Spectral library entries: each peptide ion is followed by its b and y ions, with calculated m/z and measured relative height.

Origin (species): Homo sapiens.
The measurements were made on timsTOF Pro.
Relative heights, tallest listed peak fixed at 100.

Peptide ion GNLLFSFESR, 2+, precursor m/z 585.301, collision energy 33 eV
398.2398 ... 76 (b(4))
545.3082 ... 28 (b(5))
625.2940 ... 77 (y(5))
772.3624 ... 100 (y(6))
885.4465 ... 86 (y(7))
998.5306 ... 35 (y(8))

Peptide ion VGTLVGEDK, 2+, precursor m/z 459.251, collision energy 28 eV
258.1448 ... 34 (b(3))
262.1397 ... 34 (y(2))
391.1823 ... 21 (y(3))
448.2038 ... 52 (y(4))
547.2722 ... 100 (y(5))
660.3563 ... 27 (y(6))
761.4039 ... 26 (y(7))
818.4254 ... 77 (y(8))

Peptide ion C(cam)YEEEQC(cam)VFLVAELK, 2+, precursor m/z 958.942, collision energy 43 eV
260.1969 ... 66 (y(2))
324.1013 ... 96 (b(2))
389.2395 ... 71 (y(3))
453.1439 ... 54 (b(3))
460.2766 ... 90 (y(4))
559.3450 ... 44 (y(5))
582.1865 ... 100 (b(4))
672.4291 ... 96 (y(6))
711.2290 ... 32 (b(5))
819.4975 ... 57 (y(7))
839.2876 ... 52 (b(6))
918.5659 ... 57 (y(8))
999.3182 ... 36 (b(7))
1078.5966 ... 44 (y(9))
1098.3867 ... 38 (b(8))
1206.6552 ... 16 (y(10))
1335.6978 ... 29 (y(11))
1457.6075 ... 36 (b(11))
1593.7828 ... 22 (y(13))

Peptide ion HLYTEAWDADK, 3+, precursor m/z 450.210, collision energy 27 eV
251.1503 ... 73 (b(2))
358.1741 ... 47 (b(6) 2+)
414.2136 ... 50 (b(3))
468.2089 ... 100 (y(8) 2+)
544.2458 ... 51 (b(9) 2+)
606.2826 ... 70 (y(10) 2+)
644.3038 ... 70 (b(5))
705.3203 ... 53 (y(6))
935.4105 ... 50 (y(8))

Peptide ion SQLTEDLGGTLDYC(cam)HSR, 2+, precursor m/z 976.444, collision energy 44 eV
430.2296 ... 27 (b(4))
722.3039 ... 65 (y(5))
787.3832 ... 43 (b(7))
837.3308 ... 51 (y(6))
1002.4738 ... 47 (b(10))
1108.4840 ... 100 (y(9))
1690.7377 ... 8 (b(15))

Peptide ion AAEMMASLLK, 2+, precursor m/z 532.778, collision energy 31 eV
260.1969 ... 54 (y(2))
272.1241 ... 44 (b(3))
373.2809 ... 44 (y(3))
403.1646 ... 36 (b(4))
460.3130 ... 60 (y(4))
531.3501 ... 62 (y(5))
534.2051 ... 53 (b(5))
662.3906 ... 100 (y(6))
793.4310 ... 78 (y(7))
922.4736 ... 52 (y(8))
993.5107 ... 27 (y(9))

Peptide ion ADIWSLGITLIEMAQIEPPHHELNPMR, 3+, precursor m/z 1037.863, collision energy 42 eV
403.2122 ... 34 (y(3))
486.2347 ... 69 (b(4))
573.2667 ... 100 (b(5))
614.3062 ... 77 (y(10) 2+)
686.3508 ... 58 (b(6))
743.3723 ... 62 (b(7))
759.3818 ... 24 (y(6))
799.3988 ... 52 (y(13) 2+)
834.9174 ... 39 (y(14) 2+)
856.4564 ... 99 (b(8))
957.5040 ... 66 (b(9))
1021.5010 ... 51 (y(17) 2+)
1078.0430 ... 67 (y(18) 2+)
1128.5668 ... 48 (y(19) 2+)
1130.5524 ... 58 (y(9))
1185.1089 ... 69 (y(20) 2+)
1213.6196 ... 44 (y(21) 2+)
1270.1616 ... 47 (y(22) 2+)
1313.6776 ... 38 (y(23) 2+)

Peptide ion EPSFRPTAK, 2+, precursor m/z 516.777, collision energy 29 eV
416.2504 ... 46 (y(4))
572.3515 ... 59 (y(5))
617.3042 ... 78 (b(5))
719.4199 ... 65 (y(6))
806.4519 ... 72 (y(7))
815.4046 ... 45 (b(7))
886.4418 ... 100 (b(8))
903.5047 ... 92 (y(8))

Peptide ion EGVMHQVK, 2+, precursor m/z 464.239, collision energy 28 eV
374.2398 ... 75 (y(3))
511.2987 ... 100 (y(4))
554.2391 ... 61 (b(5))
642.3392 ... 83 (y(5))
682.2977 ... 55 (b(6))
741.4076 ... 33 (y(6))
781.3661 ... 36 (b(7))
798.4291 ... 52 (y(7))

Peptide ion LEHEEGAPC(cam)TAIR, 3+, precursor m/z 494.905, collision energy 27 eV
460.2878 ... 100 (y(4))
509.2354 ... 82 (b(4))
620.3185 ... 97 (y(5))
638.2780 ... 37 (b(5))
695.2995 ... 65 (b(6))
717.3712 ... 83 (y(6))
766.3366 ... 75 (b(7))

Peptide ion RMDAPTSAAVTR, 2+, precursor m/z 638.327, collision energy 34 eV
276.1666 ... 41 (y(2))
288.1489 ... 15 (b(2))
403.1758 ... 66 (b(3))
474.2129 ... 39 (b(4))
517.3093 ... 38 (y(5))
604.3413 ... 14 (y(6))
672.3134 ... 51 (b(6))
705.3890 ... 40 (y(7))
759.3454 ... 15 (b(7))
802.4418 ... 5 (y(8))
830.3825 ... 19 (b(8))
873.4789 ... 100 (y(9))
901.4196 ... 55 (b(9))
988.5058 ... 27 (y(10))
1000.4880 ... 34 (b(10))
1101.5358 ... 74 (b(11))
1119.5463 ... 56 (y(11))

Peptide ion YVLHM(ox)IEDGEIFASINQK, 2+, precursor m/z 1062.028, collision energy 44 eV
660.3675 ... 69 (y(6))
807.4359 ... 100 (y(7))
902.4440 ... 78 (b(7))
1316.6191 ... 68 (b(11))
1463.6875 ... 44 (b(12))

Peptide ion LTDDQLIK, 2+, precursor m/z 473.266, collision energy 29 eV
501.3395 ... 73 (y(4))
573.2515 ... 100 (b(5))
616.3665 ... 13 (y(5))
686.3356 ... 37 (b(6))
731.3934 ... 42 (y(6))
832.4411 ... 78 (y(7))